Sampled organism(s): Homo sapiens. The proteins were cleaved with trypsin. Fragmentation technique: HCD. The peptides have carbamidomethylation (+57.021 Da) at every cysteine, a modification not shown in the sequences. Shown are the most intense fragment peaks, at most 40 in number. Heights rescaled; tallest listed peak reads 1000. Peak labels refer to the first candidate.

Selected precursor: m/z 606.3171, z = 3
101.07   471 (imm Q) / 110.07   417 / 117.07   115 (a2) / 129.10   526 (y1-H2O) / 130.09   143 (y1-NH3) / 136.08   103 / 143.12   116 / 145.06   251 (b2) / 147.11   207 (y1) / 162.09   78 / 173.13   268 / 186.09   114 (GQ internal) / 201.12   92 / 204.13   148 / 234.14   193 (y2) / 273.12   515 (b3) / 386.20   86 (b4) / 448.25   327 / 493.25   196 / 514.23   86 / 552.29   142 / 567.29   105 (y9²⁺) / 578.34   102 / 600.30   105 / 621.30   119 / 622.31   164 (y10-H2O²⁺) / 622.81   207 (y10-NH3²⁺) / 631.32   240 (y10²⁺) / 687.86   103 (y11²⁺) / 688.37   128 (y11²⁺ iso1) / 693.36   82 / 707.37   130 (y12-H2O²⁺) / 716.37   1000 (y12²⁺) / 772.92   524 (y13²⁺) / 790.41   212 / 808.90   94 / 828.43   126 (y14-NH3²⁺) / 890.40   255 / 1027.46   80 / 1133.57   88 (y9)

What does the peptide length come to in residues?
16 residues.

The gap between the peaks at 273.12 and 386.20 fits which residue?
The two peaks differ by 113.08; this matches leucine or isoleucine (L/I), residue mass 113.08.

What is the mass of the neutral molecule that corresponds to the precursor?
M = (m/z − 1.00728) × 3 = 1815.929 Da.

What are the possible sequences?
SGQLGIQEEDLRKESK, probability 99%
Looks chimeric with: RTFSEPGDHPGMLTSGK, charge 3, m/z 606.29; its peaks: 204.13 = y2, 621.30 = b5, 693.36 = y7, 790.41 = y8, 890.40 = b8, 1027.46 = b9